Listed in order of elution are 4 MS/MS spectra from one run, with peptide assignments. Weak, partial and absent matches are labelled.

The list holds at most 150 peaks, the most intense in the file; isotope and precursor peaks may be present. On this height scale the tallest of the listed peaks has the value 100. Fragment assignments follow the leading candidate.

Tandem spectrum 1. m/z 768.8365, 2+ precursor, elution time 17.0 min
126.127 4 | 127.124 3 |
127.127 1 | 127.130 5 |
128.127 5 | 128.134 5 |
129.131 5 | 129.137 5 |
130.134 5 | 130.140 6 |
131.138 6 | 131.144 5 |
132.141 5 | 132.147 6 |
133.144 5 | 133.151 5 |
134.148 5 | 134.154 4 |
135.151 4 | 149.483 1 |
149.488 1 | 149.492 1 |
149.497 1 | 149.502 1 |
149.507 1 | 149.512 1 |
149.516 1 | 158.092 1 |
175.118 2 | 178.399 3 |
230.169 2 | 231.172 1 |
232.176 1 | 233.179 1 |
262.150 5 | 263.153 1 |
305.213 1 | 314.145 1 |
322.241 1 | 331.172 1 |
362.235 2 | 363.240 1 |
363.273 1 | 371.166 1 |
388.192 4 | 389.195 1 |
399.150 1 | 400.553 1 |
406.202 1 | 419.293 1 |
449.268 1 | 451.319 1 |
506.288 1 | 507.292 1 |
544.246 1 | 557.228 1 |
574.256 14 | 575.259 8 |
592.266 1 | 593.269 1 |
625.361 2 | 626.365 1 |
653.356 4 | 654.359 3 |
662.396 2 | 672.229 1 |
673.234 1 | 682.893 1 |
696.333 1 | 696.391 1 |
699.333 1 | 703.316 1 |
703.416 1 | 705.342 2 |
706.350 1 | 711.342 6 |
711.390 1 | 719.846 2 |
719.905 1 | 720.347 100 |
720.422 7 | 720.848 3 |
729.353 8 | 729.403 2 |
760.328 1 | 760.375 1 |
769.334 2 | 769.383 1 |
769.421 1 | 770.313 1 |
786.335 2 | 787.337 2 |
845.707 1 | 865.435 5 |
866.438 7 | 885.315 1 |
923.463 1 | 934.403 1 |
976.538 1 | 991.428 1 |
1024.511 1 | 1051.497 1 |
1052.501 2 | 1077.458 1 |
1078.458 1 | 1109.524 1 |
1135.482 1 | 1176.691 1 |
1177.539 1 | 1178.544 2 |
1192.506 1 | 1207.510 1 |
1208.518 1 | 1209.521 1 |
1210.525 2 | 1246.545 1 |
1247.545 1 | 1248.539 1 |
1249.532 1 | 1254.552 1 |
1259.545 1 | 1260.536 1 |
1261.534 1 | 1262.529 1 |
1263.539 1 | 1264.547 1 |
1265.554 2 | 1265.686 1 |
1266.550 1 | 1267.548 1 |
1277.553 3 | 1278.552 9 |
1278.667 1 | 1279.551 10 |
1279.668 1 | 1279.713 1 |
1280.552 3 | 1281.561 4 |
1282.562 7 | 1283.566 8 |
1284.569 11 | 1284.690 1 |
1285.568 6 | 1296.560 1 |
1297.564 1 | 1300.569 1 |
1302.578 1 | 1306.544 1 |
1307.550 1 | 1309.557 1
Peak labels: 175.118 [y1]; 262.150 [y2]; 672.229 [y6]; 362.235 [b1]; 449.268 [b2]; 506.288 [b3]; 653.356 [b4]; 865.435 [b6]; 1051.497 [b8]; 158.092 [y1-NH3]; 331.172 [y3-H3PO4]; 388.192 [y4-H3PO4]; 574.256 [y6-H3PO4]; 786.335 [y8-H3PO4]; 1077.458 [y11-H3PO4]; 1177.539 [b10-H3PO4]; 625.361 [a4]; 719.846 [prec-H3PO4++]; 305.213 [tag ion]; 126.127 [tag reporter]; 127.124 [tag reporter]; 127.127 [tag reporter]; 127.130 [tag reporter]; 128.127 [tag reporter]; 128.134 [tag reporter]; 129.131 [tag reporter]; 129.137 [tag reporter]; 130.134 [tag reporter]; 130.140 [tag reporter]; 131.138 [tag reporter]; 131.144 [tag reporter]; 132.141 [tag reporter]; 132.147 [tag reporter]; 133.144 [tag reporter]; 133.151 [tag reporter]; 134.148 [tag reporter]; 134.154 [tag reporter]; 135.151 [tag reporter]; 263.153 [y2 M+1]; 363.240 [b1 M+1]; 389.195 [y4-H3PO4 M+1]; 507.292 [b3 M+1]; 575.259 [y6-H3PO4 M+1]; 626.365 [a4 M+1]; 654.359 [b4 M+1]; 673.234 [y6 M+1]; 787.337 [y8-H3PO4 M+1]
Proposed sequence: [TMTpro]-GSGFPDGEGS[Phospho]SR - 95%
PTMs: a TMTpro tag on the N-terminus and phosphorylation on S10 | Bond coverage: 8 of 11

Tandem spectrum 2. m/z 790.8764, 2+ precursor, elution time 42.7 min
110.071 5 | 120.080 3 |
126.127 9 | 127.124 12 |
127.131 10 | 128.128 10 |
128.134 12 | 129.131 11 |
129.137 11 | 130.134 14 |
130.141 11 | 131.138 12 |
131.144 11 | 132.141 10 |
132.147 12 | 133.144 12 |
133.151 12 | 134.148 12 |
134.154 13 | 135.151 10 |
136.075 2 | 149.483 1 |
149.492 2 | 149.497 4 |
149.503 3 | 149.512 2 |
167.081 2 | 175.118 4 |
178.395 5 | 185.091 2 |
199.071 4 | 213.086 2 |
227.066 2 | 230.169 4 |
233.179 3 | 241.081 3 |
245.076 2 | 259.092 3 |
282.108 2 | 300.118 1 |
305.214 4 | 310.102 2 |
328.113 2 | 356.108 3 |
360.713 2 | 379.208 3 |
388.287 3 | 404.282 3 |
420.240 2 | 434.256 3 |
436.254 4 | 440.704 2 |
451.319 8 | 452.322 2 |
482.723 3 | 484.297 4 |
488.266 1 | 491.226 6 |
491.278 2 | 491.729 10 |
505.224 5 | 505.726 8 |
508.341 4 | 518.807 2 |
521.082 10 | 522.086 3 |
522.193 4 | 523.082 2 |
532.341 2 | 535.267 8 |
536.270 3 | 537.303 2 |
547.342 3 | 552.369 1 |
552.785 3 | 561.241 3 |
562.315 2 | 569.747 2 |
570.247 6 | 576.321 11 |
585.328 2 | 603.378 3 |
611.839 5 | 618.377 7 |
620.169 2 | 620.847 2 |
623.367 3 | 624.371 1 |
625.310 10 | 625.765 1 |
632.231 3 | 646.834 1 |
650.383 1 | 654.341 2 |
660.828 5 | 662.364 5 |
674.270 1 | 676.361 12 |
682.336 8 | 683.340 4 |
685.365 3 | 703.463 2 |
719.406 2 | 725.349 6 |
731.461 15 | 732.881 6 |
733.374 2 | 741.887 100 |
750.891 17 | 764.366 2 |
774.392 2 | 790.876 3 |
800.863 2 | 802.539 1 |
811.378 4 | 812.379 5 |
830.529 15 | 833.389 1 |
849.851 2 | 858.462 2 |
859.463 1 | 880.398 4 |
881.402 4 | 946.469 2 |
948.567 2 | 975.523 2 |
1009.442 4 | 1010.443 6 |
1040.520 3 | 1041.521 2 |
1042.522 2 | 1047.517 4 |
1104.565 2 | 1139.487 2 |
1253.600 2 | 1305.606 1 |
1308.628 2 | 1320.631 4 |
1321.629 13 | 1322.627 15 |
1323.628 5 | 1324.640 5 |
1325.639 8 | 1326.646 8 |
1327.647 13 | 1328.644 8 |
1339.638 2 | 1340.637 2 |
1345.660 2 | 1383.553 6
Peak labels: 175.118 [y1]; 379.208 [y3]; 764.366 [y6]; 436.254 [b1]; 537.303 [b2]; 650.383 [b3]; 491.226 [y4-NH3]; 833.389 [y7-H3PO4]; 946.469 [y8-H3PO4]; 1047.517 [y9-H3PO4]; 719.406 [b4-H3PO4]; 975.523 [b6-H3PO4]; 1104.565 [b7-H3PO4]; 741.887 [prec-H3PO4++]; 790.876 [prec++]; 120.080 [imm(F)]; 305.214 [tag ion]; 126.127 [tag reporter]; 127.124 [tag reporter]; 127.131 [tag reporter]; 128.128 [tag reporter]; 128.134 [tag reporter]; 129.131 [tag reporter]; 129.137 [tag reporter]; 130.134 [tag reporter]; 130.141 [tag reporter]; 131.138 [tag reporter]; 131.144 [tag reporter]; 132.141 [tag reporter]; 132.147 [tag reporter]; 133.144 [tag reporter]; 133.151 [tag reporter]; 134.148 [tag reporter]; 134.154 [tag reporter]; 135.151 [tag reporter]
Proposed sequence: [TMTpro]-MTIS[Phospho]QQEFGR - 99%
PTMs: a TMTpro tag on the N-terminus and phosphorylation on S4 | Bond coverage: 6 of 9

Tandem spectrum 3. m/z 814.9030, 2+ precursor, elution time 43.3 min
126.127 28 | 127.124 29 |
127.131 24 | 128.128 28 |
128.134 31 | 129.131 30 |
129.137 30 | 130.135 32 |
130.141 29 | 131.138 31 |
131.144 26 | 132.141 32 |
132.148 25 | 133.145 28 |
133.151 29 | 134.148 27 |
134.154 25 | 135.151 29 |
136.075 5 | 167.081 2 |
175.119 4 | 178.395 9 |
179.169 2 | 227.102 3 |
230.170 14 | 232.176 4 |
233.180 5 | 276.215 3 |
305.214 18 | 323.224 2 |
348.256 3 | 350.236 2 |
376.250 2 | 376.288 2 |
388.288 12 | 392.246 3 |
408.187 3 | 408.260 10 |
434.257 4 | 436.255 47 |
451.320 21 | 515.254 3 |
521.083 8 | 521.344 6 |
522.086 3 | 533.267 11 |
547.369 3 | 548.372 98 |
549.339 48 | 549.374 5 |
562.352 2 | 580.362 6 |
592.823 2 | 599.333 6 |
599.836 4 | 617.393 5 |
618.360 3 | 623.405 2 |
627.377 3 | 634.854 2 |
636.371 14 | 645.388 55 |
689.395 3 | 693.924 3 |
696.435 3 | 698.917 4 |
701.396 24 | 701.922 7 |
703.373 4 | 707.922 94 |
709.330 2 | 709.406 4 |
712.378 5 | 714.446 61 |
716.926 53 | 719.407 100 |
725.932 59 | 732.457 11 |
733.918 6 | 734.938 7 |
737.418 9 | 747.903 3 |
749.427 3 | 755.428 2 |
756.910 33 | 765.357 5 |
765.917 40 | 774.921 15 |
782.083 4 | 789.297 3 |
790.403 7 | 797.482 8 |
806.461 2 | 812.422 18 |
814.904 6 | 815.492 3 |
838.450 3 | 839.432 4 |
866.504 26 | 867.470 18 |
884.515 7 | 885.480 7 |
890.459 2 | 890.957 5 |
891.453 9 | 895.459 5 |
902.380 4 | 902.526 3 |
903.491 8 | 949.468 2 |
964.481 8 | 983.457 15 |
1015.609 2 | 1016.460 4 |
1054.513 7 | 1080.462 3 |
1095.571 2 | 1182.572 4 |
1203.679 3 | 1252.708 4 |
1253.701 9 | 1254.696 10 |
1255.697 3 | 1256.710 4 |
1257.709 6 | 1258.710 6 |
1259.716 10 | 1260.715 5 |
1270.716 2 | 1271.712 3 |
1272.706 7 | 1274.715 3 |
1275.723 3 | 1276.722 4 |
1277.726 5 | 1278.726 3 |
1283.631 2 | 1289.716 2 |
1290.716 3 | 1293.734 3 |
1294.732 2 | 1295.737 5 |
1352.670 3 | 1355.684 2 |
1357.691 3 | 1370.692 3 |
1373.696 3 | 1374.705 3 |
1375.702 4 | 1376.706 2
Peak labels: 451.320 [y1]; 548.372 [y2]; 812.422 [y4]; 1080.462 [y6]; 436.255 [b1]; 549.339 [b2]; 636.371 [b3]; 617.393 [y3-H3PO4]; 714.446 [y4-H3PO4]; 895.459 [y5-H3PO4]; 1095.571 [y7-H3PO4]; 618.360 [b3-H2O]; 719.407 [b4-H3PO4]; 983.457 [b6-H3PO4]; 408.260 [a1]; 521.344 [a2]; 765.917 [prec-H3PO4++]; 814.904 [prec++]; 305.214 [tag ion]; 126.127 [tag reporter]; 127.124 [tag reporter]; 127.131 [tag reporter]; 128.128 [tag reporter]; 128.134 [tag reporter]; 129.131 [tag reporter]; 129.137 [tag reporter]; 130.135 [tag reporter]; 130.141 [tag reporter]; 131.138 [tag reporter]; 131.144 [tag reporter]; 132.141 [tag reporter]; 132.148 [tag reporter]; 133.145 [tag reporter]; 133.151 [tag reporter]; 134.148 [tag reporter]; 134.154 [tag reporter]; 135.151 [tag reporter]; 549.374 [y2 M+1]
Proposed sequence: [TMTpro]-MIST[Phospho]PS[Phospho]PK[TMTpro] - 99%
PTMs: a TMTpro tag on the N-terminus, phosphorylation on T4, phosphorylation on S6 and a TMTpro tag on K8 | Bond coverage: 6 of 7

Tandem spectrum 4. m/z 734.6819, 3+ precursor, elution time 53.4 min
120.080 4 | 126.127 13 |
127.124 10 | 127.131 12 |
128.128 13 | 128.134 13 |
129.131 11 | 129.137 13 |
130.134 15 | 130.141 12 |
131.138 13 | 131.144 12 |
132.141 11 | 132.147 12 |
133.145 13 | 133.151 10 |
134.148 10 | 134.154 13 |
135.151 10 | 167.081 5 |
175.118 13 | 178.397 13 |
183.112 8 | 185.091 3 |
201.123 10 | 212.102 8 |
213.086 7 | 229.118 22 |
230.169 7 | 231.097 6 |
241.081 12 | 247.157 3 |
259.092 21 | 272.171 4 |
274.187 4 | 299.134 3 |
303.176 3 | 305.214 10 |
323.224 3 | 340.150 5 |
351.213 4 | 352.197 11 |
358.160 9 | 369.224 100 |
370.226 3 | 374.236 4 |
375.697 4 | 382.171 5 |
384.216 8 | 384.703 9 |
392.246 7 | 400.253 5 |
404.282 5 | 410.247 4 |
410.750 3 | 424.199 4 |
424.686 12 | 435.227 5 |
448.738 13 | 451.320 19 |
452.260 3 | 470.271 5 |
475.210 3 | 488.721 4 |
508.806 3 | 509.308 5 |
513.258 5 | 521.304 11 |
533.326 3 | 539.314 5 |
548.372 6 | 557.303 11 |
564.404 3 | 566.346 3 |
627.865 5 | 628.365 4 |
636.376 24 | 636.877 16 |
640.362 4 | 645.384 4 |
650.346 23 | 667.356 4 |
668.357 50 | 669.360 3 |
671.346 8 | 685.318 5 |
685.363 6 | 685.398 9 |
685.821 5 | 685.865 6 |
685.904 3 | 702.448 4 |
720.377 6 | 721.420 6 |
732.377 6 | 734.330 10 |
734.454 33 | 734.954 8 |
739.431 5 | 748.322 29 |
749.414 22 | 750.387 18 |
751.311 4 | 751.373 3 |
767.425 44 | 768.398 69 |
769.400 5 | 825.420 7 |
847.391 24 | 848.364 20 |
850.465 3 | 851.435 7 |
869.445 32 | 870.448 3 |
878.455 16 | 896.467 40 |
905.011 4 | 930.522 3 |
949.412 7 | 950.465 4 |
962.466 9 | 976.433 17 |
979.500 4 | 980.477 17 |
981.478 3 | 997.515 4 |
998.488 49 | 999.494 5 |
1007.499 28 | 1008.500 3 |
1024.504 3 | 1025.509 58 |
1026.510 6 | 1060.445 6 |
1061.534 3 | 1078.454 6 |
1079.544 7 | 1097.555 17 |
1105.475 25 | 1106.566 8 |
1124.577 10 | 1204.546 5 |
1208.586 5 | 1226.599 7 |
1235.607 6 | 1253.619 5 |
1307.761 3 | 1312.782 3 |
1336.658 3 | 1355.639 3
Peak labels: 175.118 [y1]; 272.171 [y2]; 369.224 [y3]; 470.271 [y4]; 557.303 [y5]; 671.346 [y6]; 768.398 [y7]; 384.703 [y7++]; 949.412 [y8]; 475.210 [y8++]; 1078.454 [y9]; 392.246 [b1]; 539.314 [b2]; 668.357 [b3]; 767.425 [b4]; 896.467 [b5]; 1025.509 [b6]; 1124.577 [b7]; 1253.619 [b8]; 351.213 [y3-H2O]; 352.197 [y3-NH3]; 452.260 [y4-H2O]; 750.387 [y7-H2O]; 751.373 [y7-NH3]; 375.697 [y7-H2O++]; 851.435 [y8-H3PO4]; 980.477 [y9-H3PO4]; 1060.445 [y9-H2O]; 1079.544 [y10-H3PO4]; 1208.586 [y11-H3PO4]; 521.304 [b2-H2O]; 650.346 [b3-H2O]; 749.414 [b4-H2O]; 878.455 [b5-H2O]; 1007.499 [b6-H2O]; 1106.566 [b7-H2O]; 1235.607 [b8-H2O]; 1336.658 [b9-H3PO4]; 640.362 [a3]; 739.431 [a4]; 997.515 [a6]; 201.123 [int EV-CO]; 212.102 [int PN]; 229.118 [int EV]; 231.097 [int EE-CO]; 241.081 [int EE-H2O]; 259.092 [int EE]; 299.134 [int PNS]; 340.150 [int EVE-H2O]; 358.160 [int EVE]; 120.080 [imm(F)]; 305.214 [tag ion]; 126.127 [tag reporter]; 127.124 [tag reporter]; 127.131 [tag reporter]; 128.128 [tag reporter]; 128.134 [tag reporter]; 129.131 [tag reporter]; 129.137 [tag reporter]; 130.134 [tag reporter]; 130.141 [tag reporter]; 131.138 [tag reporter]; 131.144 [tag reporter]; 132.141 [tag reporter]; 132.147 [tag reporter]; 133.145 [tag reporter]; 133.151 [tag reporter]; 134.148 [tag reporter]; 134.154 [tag reporter]; 135.151 [tag reporter]; 370.226 [y3 M+1]; 669.360 [b3 M+1]; 769.400 [y7 M+1]; 981.478 [y9-H3PO4 M+1]; 1008.500 [b6-H2O M+1]; 1026.510 [b6 M+1]
Proposed sequence: [TMTpro]-SFEVEEVET[Phospho]PNSTPPR - 70%; alternatively [TMTpro]-S[Phospho]FEVEEVETPNSTPPR - 20%; alternatively [TMTpro]-SFEVEEVETPNS[Phospho]TPPR - 5%
Too few site-determining ions to place the modification firmly.

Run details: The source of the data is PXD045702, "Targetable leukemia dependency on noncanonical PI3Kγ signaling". The sample comes from Homo sapiens. Recorded for this sample: extract: phosphopeptide enrichment (Fe-NTA). The proteins had been digested by trypsin. The peptide ions were fragmented by HCD; the mass spectrometer was Orbitrap Fusion Lumos.